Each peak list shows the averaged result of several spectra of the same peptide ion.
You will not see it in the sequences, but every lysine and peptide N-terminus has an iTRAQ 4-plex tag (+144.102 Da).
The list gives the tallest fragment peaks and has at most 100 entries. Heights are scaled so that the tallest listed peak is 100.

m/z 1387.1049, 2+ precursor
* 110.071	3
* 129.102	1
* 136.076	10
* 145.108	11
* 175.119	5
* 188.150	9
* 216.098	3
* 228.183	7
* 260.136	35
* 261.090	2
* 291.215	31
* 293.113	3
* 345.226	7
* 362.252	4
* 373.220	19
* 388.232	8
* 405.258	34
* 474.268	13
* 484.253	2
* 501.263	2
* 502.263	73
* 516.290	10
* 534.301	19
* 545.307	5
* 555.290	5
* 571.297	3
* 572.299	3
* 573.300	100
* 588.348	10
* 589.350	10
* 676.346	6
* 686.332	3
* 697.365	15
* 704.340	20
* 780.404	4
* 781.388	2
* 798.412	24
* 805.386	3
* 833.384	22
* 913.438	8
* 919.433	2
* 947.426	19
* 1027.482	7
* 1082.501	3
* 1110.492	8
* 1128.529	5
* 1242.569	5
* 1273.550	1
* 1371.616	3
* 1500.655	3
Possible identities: {"DLEAMENYYEENTNDTYENK": "99%"}
Modifications: only the fixed ones | Formula: C112[13C]6H173N27[15N]2O46S | Protein: Multidrug resistance protein 1 (PF3D7_0523000, Q7K6A5) | Residues: 484-503 | Organism: Plasmodium falciparum | Order not fixed by the main ion series: none
Identified fragments:
136.076 → Imm-Y
145.108 → whole tag
216.098 → int. NT
260.136 → b1
261.090 → int. ME
291.215 → y1
293.113 → int. YE
345.226 → a2
373.220 → b2
388.232 → y2-17
405.258 → y2
474.268 → a3
484.253 → b3-18
502.263 → b3
516.290 → y3-18
534.301 → y3
545.307 → a4
555.290 → b4-18
573.300 → b4
676.346 → a5
697.365 → y4
704.340 → b5
780.404 → y5-18
781.388 → y5-17
798.412 → y5
805.386 → a6
833.384 → b6
913.438 → y6
919.433 → a7
947.426 → b7
1027.482 → y7
1082.501 → a8
1110.492 → b8
1128.529 → y8
1242.569 → y9
1273.550 → b9
1371.616 → y10
1500.655 → y11

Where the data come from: The specimen is from Plasmodium falciparum. Fragmentation was done with HCD.